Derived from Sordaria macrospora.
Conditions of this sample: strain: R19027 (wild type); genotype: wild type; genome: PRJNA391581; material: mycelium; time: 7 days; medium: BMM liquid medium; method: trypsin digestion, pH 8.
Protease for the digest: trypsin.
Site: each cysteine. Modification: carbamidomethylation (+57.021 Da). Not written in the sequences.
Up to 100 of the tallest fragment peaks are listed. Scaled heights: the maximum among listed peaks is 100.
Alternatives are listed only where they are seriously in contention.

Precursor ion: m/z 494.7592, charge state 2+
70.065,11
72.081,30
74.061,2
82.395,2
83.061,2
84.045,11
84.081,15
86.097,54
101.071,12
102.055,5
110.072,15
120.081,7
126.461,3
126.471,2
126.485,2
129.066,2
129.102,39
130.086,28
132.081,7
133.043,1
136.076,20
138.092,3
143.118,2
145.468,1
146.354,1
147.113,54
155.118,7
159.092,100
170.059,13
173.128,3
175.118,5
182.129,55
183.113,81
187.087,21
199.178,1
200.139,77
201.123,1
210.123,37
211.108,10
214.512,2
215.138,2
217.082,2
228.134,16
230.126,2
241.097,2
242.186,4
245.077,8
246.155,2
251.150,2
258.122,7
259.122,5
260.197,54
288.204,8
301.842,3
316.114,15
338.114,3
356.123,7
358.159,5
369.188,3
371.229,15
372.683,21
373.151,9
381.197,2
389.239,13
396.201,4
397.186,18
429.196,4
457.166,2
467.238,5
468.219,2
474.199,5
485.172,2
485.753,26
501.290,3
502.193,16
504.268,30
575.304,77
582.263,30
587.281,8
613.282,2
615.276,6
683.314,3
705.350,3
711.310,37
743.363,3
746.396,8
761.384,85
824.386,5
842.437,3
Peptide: QVWADEIK
Confidence: 0.99
Also possible: n/a
Molecular formula: C45H69N11O14
Calculated monoisotopic mass: 987.5025 Da
Matched intensity: 73%
Cleavages seen: 6 of 7
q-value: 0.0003
From protein: Apurinic-apyrimidinic endonuclease 1 (SMACR_00377, A0A8S8ZLB2)
Residues: 402-409
Species: Sordaria macrospora
Order not fixed by the main ion series: Q1-V2
Interpreted peaks: immonium V = 72.081; immonium E-H2O = 84.045; immonium K-NH3 = 84.081; immonium L/I = 86.097; a1+ = 101.071; immonium E = 102.055; y1-H2O+ = 129.102; y1-NH3+ = 130.086; y1+ = 147.113; immonium W = 159.092; a2+ = 200.139; b2-H2O+ = 210.123; b2-NH3+ = 211.108; internal-DE-CO = 217.082; b2+ = 228.134; y2-H2O+ = 242.186; internal-DE = 245.077; internal-WA = 258.122; y2+ = 260.197; internal-ADE = 316.114; internal-DEI = 358.159; y3-H2O+ = 371.229; y6-NH3++ = 372.683; internal-WAD = 373.151; y6++ = 381.197; y3+ = 389.239; b3-H2O+ = 396.201; b3-NH3+ = 397.186; internal-ADEI = 429.196; b4-H2O+ = 467.238; precursor-H2O++ = 485.753; internal-WADE = 502.193; y4+ = 504.268; y5+ = 575.304; b5-H2O+ = 582.263; b6-H2O+ = 711.310; y6+ = 761.384; y7-H2O+ = 842.437